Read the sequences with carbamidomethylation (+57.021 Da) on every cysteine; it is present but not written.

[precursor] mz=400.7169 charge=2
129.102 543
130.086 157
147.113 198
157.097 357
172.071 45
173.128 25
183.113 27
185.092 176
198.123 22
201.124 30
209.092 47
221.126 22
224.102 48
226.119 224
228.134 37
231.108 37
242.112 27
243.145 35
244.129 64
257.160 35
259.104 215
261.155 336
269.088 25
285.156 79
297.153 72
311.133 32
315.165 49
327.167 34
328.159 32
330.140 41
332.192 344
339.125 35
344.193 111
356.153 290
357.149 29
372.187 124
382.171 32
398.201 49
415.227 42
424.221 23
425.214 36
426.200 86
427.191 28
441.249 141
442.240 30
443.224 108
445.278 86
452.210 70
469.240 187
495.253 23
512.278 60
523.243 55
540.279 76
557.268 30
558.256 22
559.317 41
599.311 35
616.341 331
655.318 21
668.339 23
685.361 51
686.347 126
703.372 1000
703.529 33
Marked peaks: y7 (703.372), y1-H2O (129.102), a2 (157.097), y3 (332.192), y2 (261.155), y6 (616.341), b4 (356.153), int(SGN) (259.104), y1 (147.113), b5 (469.240), b2 (185.092), y1-NH3 (130.086), y7-NH3 (686.347), int(SGNI) (372.187), y4 (445.278), int(GNI) (285.156), b6 (540.279), b5-NH3 (452.210), y2-NH3 (244.129), y7-H2O (685.361), y3-NH3 (315.165), b3-H2O (224.102), int(GN) (172.071), y5 (559.317), int(NI) (228.134), y6-NH3 (599.311), y2-H2O (243.145), a4 (328.159), b3 (242.112)
ID: PSGNIANK [very high, 99%]
Calculated monoisotopic mass: 799.4188 Da | Bond coverage: 7 of 7 | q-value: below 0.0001 | Protein match: Filamin-A (FLNA, P21333) | Protein positions: 393-400 | Measured neutral mass: 799.419 Da | Order taken from the database: none

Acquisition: The sample originates from Homo sapiens. The sample: material: L-PRF conditioned medium; extract: conditioned medium, 3 kDa ultrafiltration. The digestion used trypsin. Acquired on LTQ Orbitrap Elite with HCD.